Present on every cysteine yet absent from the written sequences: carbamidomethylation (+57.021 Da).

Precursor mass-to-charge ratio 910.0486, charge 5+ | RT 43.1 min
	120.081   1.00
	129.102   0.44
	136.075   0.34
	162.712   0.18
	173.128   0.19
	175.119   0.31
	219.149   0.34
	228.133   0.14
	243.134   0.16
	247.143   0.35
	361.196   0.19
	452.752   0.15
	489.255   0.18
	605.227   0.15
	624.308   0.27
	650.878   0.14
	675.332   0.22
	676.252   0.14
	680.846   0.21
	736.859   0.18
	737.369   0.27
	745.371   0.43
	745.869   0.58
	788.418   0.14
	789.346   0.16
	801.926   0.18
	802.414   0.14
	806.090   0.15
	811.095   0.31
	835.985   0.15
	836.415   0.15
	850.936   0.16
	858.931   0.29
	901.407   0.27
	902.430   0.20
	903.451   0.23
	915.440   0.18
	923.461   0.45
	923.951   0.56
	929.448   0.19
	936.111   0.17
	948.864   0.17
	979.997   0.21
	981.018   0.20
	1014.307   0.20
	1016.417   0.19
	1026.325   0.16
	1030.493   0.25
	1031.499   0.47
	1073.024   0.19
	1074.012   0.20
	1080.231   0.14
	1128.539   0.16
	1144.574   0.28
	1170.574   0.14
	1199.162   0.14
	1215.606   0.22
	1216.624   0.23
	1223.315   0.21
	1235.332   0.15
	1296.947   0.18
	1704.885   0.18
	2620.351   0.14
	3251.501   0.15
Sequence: VFVGGLSPDTSEEQIKEYFGAFGEIENIELPMDTKTNERR 90%
PTMs: none
Molecular formula: C200H309N51O68S
Calculated monoisotopic mass: 4545.2010 Da
Explained intensity: 37%
Bond coverage: 11 of 39
Source protein: Heterogeneous nuclear ribonucleoprotein D-like (HNRNPDL, O14979)
Position in protein: 235-274
Peaks accounted for:
ion	m/z
imm. F	120.08
imm. Y	136.08
y1	175.12
a2	219.15
internal-GGL	228.13
b2	247.14
y7(2+)	452.75
y10(2+)	624.31
y11(2+)	680.85
y12-NH3(2+)	736.86
y12(2+)	745.37
y12(2+) iso1	745.87
y13(2+)	801.93
y14(2+)	858.93
y15(2+)	923.46
y16(2+)	980.00
y18(2+)	1073.02

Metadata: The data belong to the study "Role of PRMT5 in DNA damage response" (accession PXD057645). The sample material stems from Homo sapiens. The digestion used trypsin. Precursors were fragmented using HCD; instrument: Orbitrap Exploris 240.